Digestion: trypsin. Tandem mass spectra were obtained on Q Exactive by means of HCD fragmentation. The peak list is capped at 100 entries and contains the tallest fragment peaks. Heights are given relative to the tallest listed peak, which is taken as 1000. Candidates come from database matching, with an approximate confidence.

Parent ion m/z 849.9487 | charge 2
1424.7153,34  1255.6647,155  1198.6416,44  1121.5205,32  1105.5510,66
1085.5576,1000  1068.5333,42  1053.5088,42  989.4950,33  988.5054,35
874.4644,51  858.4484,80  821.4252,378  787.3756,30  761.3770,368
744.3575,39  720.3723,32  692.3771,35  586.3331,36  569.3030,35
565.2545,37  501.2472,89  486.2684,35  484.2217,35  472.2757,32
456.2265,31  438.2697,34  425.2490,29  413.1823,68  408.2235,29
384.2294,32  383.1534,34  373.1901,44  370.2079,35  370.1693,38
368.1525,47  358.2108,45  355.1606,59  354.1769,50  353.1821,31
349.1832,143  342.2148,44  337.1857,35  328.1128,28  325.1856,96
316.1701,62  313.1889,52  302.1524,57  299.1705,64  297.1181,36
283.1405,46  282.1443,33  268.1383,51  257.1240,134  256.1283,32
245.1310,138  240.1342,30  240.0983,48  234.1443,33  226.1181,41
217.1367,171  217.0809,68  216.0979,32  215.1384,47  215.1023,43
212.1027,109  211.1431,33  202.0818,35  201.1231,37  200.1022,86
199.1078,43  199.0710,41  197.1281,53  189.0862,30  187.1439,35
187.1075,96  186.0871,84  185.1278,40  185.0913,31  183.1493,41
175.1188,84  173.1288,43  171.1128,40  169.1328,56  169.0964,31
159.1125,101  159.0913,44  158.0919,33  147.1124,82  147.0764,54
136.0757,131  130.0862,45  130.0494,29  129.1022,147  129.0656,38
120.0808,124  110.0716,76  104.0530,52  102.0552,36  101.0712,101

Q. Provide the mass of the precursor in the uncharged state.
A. Take the m/z, subtract 1.00728, multiply what remains by 2, and you get 1697.883 Da.

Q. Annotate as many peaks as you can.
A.
175.1188  y1
349.1832  y3
565.2545  y5
761.3770  y7
874.4644  y8
988.5054  y9
1085.5576  y10
1198.6416  y11
1255.6647  y12
245.1310  b2
316.1701  b3
501.2472  b5
158.0919  y1-NH3
744.3575  y7-NH3
1068.5333  y10-NH3
484.2217  b5-NH3
217.1367  a2
257.1240  internal AQG
299.1705  internal QGL
313.1889  internal LAQ
325.1856  internal LPN
370.2079  internal LAQG
438.2697  internal LPNI
101.0712  immonium Q
104.0530  immonium M

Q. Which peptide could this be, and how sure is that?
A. {"MLAQGLPNIPVTDSSR": "99%"}

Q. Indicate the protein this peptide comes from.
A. Otefin (Ote, P20240), residues 19 to 34.

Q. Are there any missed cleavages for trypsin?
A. Missed cleavages: none.

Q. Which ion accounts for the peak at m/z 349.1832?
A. The ion observed at m/z 349.1832 is y3. It represents the last 3 residues (SSR), charge 1+.